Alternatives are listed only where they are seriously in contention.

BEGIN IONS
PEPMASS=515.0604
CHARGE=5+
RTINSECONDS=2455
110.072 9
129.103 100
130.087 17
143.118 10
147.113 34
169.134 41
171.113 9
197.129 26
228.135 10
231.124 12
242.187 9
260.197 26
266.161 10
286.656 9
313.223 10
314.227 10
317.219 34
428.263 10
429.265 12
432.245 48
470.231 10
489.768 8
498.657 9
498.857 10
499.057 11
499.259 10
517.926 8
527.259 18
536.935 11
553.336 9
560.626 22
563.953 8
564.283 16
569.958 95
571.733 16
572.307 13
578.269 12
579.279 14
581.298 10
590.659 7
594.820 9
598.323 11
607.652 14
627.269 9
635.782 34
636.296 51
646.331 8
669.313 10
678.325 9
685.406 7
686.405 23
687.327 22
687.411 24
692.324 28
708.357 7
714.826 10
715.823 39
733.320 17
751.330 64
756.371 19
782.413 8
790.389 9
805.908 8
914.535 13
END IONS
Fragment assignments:
147.113 y1+ +K
260.197 y2+ +I
317.219 y3+ +G
432.245 y4+ +D
579.279 y5+ +M(+15.99)
751.330 y7+ +DG
594.820 y11++
266.161 b2+ +KH
470.231 b8++
578.269 b10++ +SE
635.782 b11++ +D
692.324 b12++ +L
756.371 b13++ +K
536.935 b14+++ +P
569.958 b15+++ +V
607.652 b16+++ +I
129.103 y1-H2O+
130.087 y1-NH3+
242.187 y2-H2O+
572.307 y6-CH4SO+
687.327 y7-CH4SO+
733.320 y7-H2O+
564.283 b5-NH3+
627.269 b11-NH3++
143.118 int(GI-CO)
169.134 int(PV-CO)
171.113 int(GI)
197.129 int(PV)
110.072 immonium H
Call: KHDSIKDDSEDLKPVIDGM(+15.99)DGIK (99%)
Formula: C108H179N29O41S; Monoisotopic mass: 2570.2534 Da; Precursor error: +4.7 ppm; Bond coverage: 14 of 22; Source protein: Protein kinase C zeta type (PRKCZ, Q05513); Residues: 220-242; Taxon: Homo sapiens; Measured neutral mass: 2570.266 Da; Stretches of unproven order: K1-H2, D3-D8, S9-E10, D17-G18

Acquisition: In terms of species, the sample is from Homo sapiens. Proteolysis was carried out with trypsin. Fragmented by HCD.